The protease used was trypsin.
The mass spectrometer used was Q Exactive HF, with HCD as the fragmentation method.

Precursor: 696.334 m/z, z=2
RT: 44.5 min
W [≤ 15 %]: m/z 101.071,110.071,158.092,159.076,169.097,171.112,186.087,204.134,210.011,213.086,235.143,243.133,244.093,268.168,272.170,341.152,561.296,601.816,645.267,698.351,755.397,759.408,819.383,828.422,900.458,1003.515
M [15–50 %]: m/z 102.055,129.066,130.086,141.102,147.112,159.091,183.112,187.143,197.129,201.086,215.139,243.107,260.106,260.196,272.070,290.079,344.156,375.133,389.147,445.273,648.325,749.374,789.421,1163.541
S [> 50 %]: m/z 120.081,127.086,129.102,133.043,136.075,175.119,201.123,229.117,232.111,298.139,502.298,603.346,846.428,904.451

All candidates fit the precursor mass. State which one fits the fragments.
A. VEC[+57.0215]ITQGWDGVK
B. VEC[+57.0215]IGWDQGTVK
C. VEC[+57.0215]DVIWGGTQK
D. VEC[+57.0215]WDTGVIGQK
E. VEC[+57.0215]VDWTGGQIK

Answer: E

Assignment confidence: high
Assigned peaks: 101.071 -> imm. Q, 102.055 -> imm. E, 129.102 -> y1-H2O, 130.086 -> y1-NH3, 133.043 -> imm. C(cam), 147.112 -> y1, 159.091 -> imm. W, 201.123 -> a2, 229.117 -> b2, 243.107 -> int(GGQ), 260.196 -> y2, 344.156 -> int(TGGQ), 375.133 -> int(C[+57.0215]VD), 389.147 -> b3, 445.273 -> y4, 502.298 -> y5, 603.346 -> y6, 789.421 -> y7, 904.451 -> y8, 1003.515 -> y9, 1163.541 -> y10